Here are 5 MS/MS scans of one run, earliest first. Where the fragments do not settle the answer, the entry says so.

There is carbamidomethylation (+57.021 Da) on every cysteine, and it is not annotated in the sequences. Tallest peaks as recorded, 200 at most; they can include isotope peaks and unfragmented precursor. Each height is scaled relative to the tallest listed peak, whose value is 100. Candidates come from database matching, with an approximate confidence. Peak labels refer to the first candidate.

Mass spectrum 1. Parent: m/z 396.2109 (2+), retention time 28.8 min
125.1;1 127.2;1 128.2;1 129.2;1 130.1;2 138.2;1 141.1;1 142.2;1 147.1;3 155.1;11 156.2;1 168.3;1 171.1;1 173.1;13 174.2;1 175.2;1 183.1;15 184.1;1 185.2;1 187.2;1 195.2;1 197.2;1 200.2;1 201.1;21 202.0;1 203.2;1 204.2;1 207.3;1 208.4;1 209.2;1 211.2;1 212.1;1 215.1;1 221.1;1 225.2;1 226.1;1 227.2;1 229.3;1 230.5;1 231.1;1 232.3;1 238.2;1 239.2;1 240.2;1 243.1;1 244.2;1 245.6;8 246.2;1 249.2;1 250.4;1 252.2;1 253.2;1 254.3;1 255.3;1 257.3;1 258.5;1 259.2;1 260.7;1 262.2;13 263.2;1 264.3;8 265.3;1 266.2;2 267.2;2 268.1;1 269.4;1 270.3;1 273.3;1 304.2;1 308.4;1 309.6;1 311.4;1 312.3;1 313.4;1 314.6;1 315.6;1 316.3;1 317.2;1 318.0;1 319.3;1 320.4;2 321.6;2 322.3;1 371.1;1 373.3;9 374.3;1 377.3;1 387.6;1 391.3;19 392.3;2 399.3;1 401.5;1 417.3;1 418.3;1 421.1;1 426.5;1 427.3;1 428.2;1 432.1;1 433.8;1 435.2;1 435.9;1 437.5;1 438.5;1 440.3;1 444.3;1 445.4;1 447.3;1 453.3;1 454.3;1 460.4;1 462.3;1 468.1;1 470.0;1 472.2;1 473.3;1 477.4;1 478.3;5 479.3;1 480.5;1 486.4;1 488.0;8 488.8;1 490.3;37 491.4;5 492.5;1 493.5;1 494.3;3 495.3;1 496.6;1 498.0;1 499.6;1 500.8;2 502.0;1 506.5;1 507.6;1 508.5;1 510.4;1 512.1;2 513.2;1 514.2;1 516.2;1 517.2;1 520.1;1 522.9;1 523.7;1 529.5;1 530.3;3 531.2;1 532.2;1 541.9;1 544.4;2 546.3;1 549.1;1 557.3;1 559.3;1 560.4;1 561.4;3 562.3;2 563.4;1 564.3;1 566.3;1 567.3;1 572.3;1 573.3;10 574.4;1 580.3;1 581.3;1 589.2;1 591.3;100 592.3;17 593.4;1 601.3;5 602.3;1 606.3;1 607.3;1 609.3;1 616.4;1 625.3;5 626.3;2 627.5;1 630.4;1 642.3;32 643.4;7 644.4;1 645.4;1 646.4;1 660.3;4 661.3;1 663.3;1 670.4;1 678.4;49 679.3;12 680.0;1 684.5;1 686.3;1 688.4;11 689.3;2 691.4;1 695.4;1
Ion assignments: y1 147.1; y2 262.2; y3 391.3; y4 490.3; y4++ 245.6; y5 591.3; y6 678.4; b2 201.1; b5 530.3; y1-NH3 130.1; y5-H2O 573.3; y6-H2O 660.3; b2-H2O 183.1; a2 173.1; a4 or y3-H2O 373.3; y3 M+1 392.3; y4 M+1 491.4; b5 M+1 531.2; y5-H2O M+1 574.4; y5 M+1 592.3; y6-H2O M+1 661.3; y6 M+1 679.3
Possible peptides:
1. ISTVEDK | 0.90
Chemical formula: C33H58N8O14
Measured neutral mass: 790.407 Da
Order not fixed by the main ion series: none

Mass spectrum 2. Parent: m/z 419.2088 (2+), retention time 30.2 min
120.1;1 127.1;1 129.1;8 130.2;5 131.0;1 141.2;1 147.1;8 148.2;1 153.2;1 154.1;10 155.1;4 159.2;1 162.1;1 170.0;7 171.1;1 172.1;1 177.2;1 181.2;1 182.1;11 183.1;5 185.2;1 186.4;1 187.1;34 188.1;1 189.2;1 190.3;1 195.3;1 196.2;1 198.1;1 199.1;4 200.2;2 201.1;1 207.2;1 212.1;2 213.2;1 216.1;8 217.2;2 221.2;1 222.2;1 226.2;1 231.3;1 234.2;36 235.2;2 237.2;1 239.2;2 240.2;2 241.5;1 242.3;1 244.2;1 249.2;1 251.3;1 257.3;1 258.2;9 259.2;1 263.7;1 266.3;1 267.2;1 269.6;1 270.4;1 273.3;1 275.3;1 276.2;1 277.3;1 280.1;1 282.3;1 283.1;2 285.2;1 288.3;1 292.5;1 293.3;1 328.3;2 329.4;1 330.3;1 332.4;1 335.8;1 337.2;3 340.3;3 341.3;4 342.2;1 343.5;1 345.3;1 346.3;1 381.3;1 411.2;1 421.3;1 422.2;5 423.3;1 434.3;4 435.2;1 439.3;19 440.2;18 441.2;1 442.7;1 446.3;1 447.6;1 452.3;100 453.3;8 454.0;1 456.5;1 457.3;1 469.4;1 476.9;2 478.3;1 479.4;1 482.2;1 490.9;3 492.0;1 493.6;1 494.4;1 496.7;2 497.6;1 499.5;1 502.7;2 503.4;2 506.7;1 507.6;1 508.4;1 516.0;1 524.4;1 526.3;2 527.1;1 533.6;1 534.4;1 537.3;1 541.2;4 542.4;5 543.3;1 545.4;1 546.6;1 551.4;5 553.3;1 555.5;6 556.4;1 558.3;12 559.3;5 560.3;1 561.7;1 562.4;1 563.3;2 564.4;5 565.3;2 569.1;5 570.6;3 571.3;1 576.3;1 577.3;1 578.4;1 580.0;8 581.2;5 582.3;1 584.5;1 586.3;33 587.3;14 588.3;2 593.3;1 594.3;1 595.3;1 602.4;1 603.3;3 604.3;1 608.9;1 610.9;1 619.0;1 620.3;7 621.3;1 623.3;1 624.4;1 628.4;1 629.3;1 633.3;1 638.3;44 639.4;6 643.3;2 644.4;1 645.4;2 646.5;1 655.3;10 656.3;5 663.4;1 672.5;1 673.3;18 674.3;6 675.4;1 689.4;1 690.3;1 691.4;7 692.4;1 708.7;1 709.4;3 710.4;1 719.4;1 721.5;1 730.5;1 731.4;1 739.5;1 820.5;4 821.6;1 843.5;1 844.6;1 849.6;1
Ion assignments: y1 147.1; y2 234.2; y4 452.3; y6 638.3; y7 709.4; y1-H2O 129.1; y2-H2O 216.1; y4-H2O 434.3; y5-H2O 563.3; y6-H2O 620.3; b2-H2O 182.1; b3-H2O 239.2; b3-NH3 240.2; b5-H2O 439.3; b6-H2O 586.3; b7-H2O 673.3; y4-H2O M+1 435.2; y4 M+1 453.3; y6-H2O M+1 621.3; y6 M+1 639.4; y7 M+1 710.4
Possible peptides:
1. QAGEAFSK | 0.99
Chemical formula: C36H56N10O13
Measured neutral mass: 836.403 Da
Order not fixed by the main ion series: G3-E4, A5-F6

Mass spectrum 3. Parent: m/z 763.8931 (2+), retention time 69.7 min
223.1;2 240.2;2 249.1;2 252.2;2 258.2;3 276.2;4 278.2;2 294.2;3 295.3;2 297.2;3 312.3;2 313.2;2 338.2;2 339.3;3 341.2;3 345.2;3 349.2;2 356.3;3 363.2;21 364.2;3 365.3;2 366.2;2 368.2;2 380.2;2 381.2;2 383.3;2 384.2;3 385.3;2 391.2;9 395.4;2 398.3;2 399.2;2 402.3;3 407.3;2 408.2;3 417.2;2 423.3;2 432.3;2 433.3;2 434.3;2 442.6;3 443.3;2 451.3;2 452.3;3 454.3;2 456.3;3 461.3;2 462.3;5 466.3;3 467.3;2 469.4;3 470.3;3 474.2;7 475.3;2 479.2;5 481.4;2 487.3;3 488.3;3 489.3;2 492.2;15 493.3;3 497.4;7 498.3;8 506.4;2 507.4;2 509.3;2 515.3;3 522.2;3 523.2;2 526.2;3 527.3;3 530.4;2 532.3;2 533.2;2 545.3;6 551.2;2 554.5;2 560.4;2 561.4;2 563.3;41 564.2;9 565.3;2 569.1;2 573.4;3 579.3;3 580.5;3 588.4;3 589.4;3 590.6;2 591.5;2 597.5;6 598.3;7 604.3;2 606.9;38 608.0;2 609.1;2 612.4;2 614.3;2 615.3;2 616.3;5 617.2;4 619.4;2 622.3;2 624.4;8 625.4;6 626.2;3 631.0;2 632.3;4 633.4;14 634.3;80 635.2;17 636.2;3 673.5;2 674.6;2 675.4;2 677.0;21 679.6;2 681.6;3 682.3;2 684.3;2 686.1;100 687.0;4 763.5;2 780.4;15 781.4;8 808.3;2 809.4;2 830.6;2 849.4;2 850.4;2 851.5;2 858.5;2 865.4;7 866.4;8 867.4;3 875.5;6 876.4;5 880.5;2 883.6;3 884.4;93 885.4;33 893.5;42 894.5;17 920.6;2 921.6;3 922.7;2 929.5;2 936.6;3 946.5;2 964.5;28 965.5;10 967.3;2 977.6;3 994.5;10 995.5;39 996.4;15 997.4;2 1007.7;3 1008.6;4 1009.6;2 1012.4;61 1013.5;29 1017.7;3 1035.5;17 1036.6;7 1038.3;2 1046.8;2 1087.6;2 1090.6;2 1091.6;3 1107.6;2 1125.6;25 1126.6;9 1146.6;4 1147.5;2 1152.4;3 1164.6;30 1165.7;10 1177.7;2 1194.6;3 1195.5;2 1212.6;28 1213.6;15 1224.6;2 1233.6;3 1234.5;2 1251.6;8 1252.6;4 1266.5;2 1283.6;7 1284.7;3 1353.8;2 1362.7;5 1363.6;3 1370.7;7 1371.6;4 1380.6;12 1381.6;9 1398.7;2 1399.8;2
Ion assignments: y2 276.2; y3 363.2; y4 492.2; y5 563.3; y6 634.3; y8 884.4; y9 1012.4; y10 1125.6; y11 1212.6; y11++ 606.9; y12 1283.6; y13 1370.7; y13++ 686.1; b5 402.3; b6 515.3; b8 780.4; b9 893.5; b10 964.5; b11 1035.5; b12 1164.6; b13 1251.6; b14 1380.6; y2-H2O 258.2; y4-H2O 474.2; y6-H2O 616.3; y8-H2O 866.4; y9-H2O 994.5; y9-NH3 995.5; y11-H2O 1194.6; y12-H2O++ 633.4; y13-H2O++ 677.0; b4-H2O 297.2; b5-H2O 384.2; b6-H2O 497.4; b9-H2O 875.5; b10-H2O 946.5; b12-H2O 1146.6; b13-H2O 1233.6; b14-H2O 1362.7; a6 487.3; y3 M+1 364.2; y4-H2O M+1 475.3; y4 M+1 493.3; y5 M+1 564.2; y6 M+1 635.2; b8 M+1 781.4; y8 M+1 885.4; b9 M+1 894.5; b10 M+1 965.5; y9-NH3 M+1 996.4; y9 M+1 1013.5; b11 M+1 1036.6; y10 M+1 1126.6; b12 M+1 1165.7; y11 M+1 1213.6; b13 M+1 1252.6; y12 M+1 1284.7; y13 M+1 1371.6; b14 M+1 1381.6
Possible peptides:
1. GVSASIQHIAAESEK | 0.99
Chemical formula: C64H107N19O24
Measured neutral mass: 1525.772 Da
Order not fixed by the main ion series: G1-V2

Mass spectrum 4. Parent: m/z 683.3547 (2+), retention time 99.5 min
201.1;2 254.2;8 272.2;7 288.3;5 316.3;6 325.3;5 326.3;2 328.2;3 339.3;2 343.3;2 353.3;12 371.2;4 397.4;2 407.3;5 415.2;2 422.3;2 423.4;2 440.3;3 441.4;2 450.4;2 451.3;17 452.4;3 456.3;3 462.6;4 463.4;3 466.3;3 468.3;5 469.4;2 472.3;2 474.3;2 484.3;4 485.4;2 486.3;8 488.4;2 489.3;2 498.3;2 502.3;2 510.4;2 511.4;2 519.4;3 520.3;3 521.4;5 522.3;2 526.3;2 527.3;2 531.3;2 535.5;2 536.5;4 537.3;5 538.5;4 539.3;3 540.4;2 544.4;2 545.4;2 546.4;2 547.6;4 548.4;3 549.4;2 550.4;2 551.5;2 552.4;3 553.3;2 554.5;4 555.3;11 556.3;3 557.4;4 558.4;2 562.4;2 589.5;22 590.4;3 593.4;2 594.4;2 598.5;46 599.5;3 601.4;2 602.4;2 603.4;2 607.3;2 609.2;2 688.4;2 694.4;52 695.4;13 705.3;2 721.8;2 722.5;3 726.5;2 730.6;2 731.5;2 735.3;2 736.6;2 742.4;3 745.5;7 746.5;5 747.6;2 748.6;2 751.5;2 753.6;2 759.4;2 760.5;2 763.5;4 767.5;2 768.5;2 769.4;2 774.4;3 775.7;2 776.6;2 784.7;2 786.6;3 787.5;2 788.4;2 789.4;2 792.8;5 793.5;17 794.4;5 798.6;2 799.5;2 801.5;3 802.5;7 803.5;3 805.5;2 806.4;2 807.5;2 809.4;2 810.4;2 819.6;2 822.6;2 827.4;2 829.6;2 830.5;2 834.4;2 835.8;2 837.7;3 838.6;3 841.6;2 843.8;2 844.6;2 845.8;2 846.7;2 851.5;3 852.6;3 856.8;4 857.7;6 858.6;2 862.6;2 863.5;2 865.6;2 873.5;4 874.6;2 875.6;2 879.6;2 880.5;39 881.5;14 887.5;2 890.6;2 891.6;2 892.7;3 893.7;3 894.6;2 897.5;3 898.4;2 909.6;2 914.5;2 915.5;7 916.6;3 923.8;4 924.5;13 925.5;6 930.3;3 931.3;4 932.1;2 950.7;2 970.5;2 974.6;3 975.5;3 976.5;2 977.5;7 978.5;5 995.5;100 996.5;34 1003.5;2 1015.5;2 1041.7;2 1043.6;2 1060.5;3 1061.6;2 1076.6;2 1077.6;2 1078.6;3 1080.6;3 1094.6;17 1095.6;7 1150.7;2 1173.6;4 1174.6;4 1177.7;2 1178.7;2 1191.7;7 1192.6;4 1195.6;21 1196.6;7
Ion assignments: y2 288.3; y3 451.3; y5 694.4; y6 793.5; y7 880.5; y8 995.5; y9 1094.6; y10 1195.6; y10++ 598.5; b3 272.2; b4 371.2; b5 486.3; b9 915.5; b10 1078.6; b11 1191.7; y8-H2O 977.5; y10-H2O++ 589.5; b3-H2O 254.2; b4-H2O 353.3; b5-H2O 468.3; b6-H2O 555.3; b9-H2O 897.5; b10-H2O 1060.5; a4 343.3; y3 M+1 452.4; b5-H2O M+1 469.4; b6-H2O M+1 556.3; y5 M+1 695.4; y6 M+1 794.4; y7 M+1 881.5; b9 M+1 916.6; y8 M+1 996.5; y9 M+1 1095.6; b11 M+1 1192.6; y10 M+1 1196.6
Possible peptides:
1. AVTVDSVNEYIR | 0.99
Chemical formula: C59H96N16O21
Measured neutral mass: 1364.695 Da
Order not fixed by the main ion series: A1-V2, N8-E9

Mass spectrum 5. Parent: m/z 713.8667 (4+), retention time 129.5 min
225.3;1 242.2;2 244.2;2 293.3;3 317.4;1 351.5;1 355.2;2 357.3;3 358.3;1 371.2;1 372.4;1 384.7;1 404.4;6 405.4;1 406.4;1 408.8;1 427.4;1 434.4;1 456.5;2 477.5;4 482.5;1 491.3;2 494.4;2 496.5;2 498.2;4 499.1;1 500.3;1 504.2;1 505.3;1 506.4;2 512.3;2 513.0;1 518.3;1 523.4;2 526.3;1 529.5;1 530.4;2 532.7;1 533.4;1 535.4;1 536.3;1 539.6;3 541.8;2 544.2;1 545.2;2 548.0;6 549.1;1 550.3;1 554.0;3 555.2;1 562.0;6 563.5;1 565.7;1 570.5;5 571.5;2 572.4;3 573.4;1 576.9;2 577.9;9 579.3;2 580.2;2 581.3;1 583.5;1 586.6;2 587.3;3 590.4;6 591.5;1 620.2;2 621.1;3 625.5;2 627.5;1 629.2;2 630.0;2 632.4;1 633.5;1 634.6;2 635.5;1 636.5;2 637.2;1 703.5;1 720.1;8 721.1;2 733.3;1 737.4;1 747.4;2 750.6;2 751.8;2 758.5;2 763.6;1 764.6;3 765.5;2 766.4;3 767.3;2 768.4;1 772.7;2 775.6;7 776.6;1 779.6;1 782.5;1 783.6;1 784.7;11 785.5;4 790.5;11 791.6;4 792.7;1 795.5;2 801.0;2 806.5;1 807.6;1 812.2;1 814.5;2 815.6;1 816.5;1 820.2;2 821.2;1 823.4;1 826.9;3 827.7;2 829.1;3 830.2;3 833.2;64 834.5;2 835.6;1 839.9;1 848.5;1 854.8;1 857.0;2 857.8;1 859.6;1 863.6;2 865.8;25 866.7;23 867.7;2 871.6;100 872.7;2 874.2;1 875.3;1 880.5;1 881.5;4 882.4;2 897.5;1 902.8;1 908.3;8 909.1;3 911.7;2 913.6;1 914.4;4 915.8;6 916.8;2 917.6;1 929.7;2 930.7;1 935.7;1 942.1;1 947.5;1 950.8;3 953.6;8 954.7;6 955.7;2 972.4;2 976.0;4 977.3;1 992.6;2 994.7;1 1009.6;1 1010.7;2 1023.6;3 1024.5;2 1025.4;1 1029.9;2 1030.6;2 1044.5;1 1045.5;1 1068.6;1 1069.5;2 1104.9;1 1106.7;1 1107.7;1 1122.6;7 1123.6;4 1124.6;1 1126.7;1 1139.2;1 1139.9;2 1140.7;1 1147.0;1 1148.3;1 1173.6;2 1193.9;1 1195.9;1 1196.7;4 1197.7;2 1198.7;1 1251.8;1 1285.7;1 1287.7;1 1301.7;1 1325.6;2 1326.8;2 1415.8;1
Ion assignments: none
Possible peptides: unassigned
Measured neutral mass: 2851.438 Da

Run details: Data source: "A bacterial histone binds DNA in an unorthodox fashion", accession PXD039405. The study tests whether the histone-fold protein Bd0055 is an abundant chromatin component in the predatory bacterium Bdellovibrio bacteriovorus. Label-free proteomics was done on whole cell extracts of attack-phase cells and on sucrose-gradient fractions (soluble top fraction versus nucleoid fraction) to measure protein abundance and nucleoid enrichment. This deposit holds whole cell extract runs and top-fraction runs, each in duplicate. Digestion enzyme: trypsin. Fragmentation used: CID. The fragment scans are low resolution (about ±0.5 m/z).